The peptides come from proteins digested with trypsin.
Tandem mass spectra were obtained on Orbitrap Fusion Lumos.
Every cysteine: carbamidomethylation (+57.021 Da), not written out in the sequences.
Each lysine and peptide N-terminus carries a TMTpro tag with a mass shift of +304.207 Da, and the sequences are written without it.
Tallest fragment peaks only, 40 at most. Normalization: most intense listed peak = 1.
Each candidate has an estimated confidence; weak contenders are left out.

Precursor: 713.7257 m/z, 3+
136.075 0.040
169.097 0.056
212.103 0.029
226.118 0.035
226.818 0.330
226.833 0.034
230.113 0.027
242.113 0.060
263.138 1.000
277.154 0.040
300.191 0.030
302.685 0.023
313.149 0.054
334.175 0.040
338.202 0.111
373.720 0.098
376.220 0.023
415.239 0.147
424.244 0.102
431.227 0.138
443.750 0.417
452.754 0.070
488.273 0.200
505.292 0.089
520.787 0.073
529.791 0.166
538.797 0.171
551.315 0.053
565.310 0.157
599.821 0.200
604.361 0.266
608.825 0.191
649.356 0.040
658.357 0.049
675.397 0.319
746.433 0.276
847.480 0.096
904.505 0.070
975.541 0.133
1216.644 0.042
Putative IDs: {"EAVAATGATASVIYVPAPF": 0.99}
Modifications: only the fixed ones
Mass error: -1.5 ppm
Intensity explained: 49%
Measured neutral mass: 2138.155 Da
Order not fixed by the main ion series: E1-A2, T9-V15, P18-F19
Labelled peaks:
263.138 → y(2)
334.175 → y(3)
431.227 → y(4)
505.292 → b(2)
604.361 → b(3)
675.397 → b(4)
746.433 → b(5)
847.480 → b(6)
904.505 → b(7)
975.541 → b(8)
1216.644 → b(11)-H2O
169.097 → PA internal
212.103 → ATG-H2O internal
230.113 → ATG internal
277.154 → IY internal
300.191 → SVI internal
376.220 → VIY internal
136.075 → imm Y